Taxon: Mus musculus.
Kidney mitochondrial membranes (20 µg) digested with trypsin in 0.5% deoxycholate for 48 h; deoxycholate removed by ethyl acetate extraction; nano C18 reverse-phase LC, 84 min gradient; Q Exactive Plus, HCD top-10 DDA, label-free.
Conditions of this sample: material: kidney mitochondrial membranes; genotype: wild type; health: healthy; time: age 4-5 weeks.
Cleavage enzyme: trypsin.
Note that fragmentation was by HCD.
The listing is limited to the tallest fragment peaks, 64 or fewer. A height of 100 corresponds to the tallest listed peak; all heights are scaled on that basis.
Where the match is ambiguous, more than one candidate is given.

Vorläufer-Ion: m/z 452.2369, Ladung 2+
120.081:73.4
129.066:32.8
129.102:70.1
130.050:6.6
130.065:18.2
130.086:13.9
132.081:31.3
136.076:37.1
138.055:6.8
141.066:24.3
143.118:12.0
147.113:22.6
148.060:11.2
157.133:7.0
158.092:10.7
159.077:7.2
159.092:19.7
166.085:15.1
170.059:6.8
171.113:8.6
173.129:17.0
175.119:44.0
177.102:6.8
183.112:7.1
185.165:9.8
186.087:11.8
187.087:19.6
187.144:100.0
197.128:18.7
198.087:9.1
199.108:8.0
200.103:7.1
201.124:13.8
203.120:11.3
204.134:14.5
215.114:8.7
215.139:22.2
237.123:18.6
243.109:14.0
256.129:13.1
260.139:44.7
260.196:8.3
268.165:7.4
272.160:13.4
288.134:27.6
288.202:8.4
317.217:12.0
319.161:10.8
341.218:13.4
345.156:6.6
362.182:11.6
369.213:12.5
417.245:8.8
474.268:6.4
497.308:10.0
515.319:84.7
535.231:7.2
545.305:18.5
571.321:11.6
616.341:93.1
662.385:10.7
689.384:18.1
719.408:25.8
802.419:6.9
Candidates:
1. TWAQLER, near certain
Mods: none
Precursor mass error: -2.0 ppm
Share of listed intensity explained: 21%
Bonds covered: 5 of 6
Source protein: Peroxisomal sarcosine oxidase (Pipox, Q9D826)
Protein positions: 74-80
Precursor neutral mass: 902.459 Da
Termini: one end was not made by the enzyme
Order not fixed by the main ion series: L5-E6
Ions assigned:
| m/z | ion |
|---|---|
| 158.092 | y1-NH3 |
| 159.092 | imm. W |
| 175.119 | y1 |
| 260.139 | a2 |
| 288.134 | b2 |
| 417.245 | y3 |
| 545.305 | y4 |
| 616.341 | y5 |
| 802.419 | y6 |